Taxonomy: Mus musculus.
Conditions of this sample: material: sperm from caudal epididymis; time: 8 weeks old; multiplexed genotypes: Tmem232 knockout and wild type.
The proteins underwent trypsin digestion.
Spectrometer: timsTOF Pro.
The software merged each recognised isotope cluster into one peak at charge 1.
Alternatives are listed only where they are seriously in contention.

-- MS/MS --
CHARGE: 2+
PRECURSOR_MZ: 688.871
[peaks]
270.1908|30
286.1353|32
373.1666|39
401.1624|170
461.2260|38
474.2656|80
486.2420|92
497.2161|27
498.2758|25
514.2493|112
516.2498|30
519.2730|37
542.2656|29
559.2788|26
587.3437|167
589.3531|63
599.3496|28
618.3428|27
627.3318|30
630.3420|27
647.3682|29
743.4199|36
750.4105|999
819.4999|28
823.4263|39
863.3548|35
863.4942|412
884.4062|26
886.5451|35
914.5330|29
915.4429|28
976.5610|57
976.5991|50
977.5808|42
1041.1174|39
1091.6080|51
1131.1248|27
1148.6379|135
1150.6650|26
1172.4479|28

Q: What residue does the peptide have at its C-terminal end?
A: R = arginine.

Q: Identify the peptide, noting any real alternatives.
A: DIGDLIYIIEGR [99%]

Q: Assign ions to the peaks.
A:
750.4105,y6
863.4942,y7
401.1624,b4
587.3437,y5
1148.6379,y10
514.2493,b5
474.2656,y4
1091.6080,y9
976.5991,y8
286.1353,b3
627.3318,b6